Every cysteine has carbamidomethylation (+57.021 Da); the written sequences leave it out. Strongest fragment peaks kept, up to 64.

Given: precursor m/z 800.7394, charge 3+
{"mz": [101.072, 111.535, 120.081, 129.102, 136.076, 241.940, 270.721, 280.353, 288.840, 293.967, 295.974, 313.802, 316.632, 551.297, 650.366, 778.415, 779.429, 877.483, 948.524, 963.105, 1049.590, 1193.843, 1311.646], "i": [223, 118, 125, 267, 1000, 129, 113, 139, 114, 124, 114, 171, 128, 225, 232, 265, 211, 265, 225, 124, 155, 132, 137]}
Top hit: VTQIKTDETDGYTAVQVTFGAR
P(correct): 90%
Modified residues: none
Mass error: -0.2 ppm
Matched intensity: 57%
Bonds covered: 6 of 21
Organism: Cupriavidus necator
Observed mass: 2399.196 Da
Residues the ladder does not order: V1-Y12, T18-R22
Assignments:
* 101.072 = imm(Q)
* 120.081 = imm(F)
* 136.076 = imm(Y)
* 551.297 = y5
* 650.366 = y6
* 778.415 = y7
* 877.483 = y8
* 948.524 = y9
* 1049.590 = y10

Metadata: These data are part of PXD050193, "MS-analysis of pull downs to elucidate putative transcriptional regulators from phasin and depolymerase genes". Organism of origin: Cupriavidus necator H16. The sample: strain: Re2058/pCB113 (derived from H16); material: promoter pull-down eluate from crude protein extract; medium: mineral salts medium with canola oil and urea; treatment: promoter DNA pull-down. Proteolytic enzyme: trypsin. The mass spectrometer used for acquisition was Q Exactive HF. Peaks come from MaxQuant's processed lists, in which most multiply charged fragments are given as 1+.